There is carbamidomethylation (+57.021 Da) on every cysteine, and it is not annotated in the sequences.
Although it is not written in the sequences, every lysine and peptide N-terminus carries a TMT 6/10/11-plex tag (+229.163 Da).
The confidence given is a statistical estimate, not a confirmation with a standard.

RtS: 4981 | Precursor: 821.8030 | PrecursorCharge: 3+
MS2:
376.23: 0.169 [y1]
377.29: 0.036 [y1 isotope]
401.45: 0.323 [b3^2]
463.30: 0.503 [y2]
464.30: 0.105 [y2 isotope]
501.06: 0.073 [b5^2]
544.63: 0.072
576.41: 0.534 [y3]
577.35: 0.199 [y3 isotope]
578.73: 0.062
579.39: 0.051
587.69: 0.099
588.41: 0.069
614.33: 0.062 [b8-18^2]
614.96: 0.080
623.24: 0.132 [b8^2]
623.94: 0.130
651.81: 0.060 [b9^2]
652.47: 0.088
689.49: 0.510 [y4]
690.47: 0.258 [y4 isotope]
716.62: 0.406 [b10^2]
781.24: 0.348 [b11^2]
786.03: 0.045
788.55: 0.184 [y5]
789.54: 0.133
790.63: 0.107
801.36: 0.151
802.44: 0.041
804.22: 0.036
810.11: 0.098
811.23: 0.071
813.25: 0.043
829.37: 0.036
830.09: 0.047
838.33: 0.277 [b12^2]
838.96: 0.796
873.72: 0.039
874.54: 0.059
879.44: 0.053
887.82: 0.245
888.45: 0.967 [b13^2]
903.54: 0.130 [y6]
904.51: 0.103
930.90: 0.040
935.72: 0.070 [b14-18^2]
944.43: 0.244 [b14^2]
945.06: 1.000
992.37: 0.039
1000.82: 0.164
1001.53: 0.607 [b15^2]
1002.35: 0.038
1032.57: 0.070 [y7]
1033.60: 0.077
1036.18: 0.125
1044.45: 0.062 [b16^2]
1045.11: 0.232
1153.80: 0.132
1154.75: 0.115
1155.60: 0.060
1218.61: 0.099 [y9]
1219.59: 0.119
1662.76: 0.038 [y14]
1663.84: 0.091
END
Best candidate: KVDAQSSAGEEDVLLSK (0.99)
Modifications: only the fixed ones
Theoretical neutral mass: 2462.3837 Da
Mass error: +1.4 ppm
Backbone bonds with an ion: 11 of 16
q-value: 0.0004
Source protein: Ubiquitin carboxyl-terminal hydrolase 32 (USP32, Q8NFA0)
Position in protein: 1344-1360
Precursor neutral mass: 2462.387 Da
Order not shown by the fragments: K1-D3, A4-Q5, S6-A8

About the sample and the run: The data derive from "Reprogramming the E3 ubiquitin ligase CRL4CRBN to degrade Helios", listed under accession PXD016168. The sample was sourced from Homo sapiens. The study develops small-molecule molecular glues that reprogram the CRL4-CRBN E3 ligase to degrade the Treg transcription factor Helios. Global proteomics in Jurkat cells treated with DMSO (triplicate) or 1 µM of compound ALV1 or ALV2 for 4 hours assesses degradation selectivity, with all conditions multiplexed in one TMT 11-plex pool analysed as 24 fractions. Conditions of this sample: run type: fraction series; strain: Jurkat; material: cells; health: T-cell acute lymphoblastic leukemia cell line; time: 4 hours; tmt channels: vehicle (DMSO) x3, ALV1 1 µM, ALV2 1 µM; fraction: 2. The peptides result from digestion with trypsin. Spectra from Orbitrap Fusion Lumos, fragmentation method CID. Expect fragment mass errors of up to 0.5 m/z.